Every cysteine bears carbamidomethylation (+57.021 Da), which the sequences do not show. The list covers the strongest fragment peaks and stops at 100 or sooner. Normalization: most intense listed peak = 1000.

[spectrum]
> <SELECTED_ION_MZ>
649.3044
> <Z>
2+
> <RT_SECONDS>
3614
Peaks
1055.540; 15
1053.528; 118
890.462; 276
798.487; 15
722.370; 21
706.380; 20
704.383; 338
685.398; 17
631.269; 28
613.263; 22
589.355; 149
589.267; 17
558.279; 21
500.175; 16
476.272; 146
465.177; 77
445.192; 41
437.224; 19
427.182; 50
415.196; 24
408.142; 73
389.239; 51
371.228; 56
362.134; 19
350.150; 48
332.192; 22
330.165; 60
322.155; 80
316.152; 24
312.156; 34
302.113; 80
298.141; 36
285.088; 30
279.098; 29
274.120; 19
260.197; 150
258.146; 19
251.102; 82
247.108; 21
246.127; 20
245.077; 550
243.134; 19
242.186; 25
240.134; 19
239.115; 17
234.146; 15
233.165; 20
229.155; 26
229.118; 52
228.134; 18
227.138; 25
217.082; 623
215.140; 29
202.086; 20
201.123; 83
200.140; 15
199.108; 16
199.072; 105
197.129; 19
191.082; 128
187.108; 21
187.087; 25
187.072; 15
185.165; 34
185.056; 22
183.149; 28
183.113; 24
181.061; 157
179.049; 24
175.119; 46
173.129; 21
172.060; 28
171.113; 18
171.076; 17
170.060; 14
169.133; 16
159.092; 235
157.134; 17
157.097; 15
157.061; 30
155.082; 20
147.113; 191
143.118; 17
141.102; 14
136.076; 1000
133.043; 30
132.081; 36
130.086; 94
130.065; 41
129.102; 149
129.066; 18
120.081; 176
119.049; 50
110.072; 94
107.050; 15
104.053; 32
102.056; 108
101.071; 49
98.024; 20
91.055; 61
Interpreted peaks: 147.113 y1 +K, 260.197 y2 +L, 389.239 y3 +E, 476.272 y4 +S, 589.355 y5 +L, 704.383 y6 +D, 890.462 y7 +W, 1053.528 y8 +Y, 245.077 b2 +DE, 408.142 b3 +Y, 129.102 y1-18, 130.086 y1-17, 242.186 y2-18, 371.228 y3-18, 437.224 y7-17^2, 217.082 a2, 173.129 internal LS-28, 183.113 internal LS-18, 201.123 internal LS, 215.140 internal EL-28, 229.118 internal DL, 243.134 internal EL, 274.120 internal WD-28, 298.141 internal DLS-18, 302.113 internal WD, 312.156 internal LSE-18, 316.152 internal DLS, 322.155 internal YW-28, 330.165 internal LSE, 350.150 internal YW, 415.196 internal WDL, 445.192 internal DLSE, 465.177 internal YWD, 102.056 immonium E, 136.076 immonium Y, 159.092 immonium W
Ranking: {"DEYWDLSELK": "99%"}
Modifications: none | Error: +5.3 ppm | Cleavages seen: 8 of 9 | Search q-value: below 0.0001 | Neutral mass: 1296.594 Da

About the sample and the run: The protease here was trypsin. Fragmentation mode: HCD.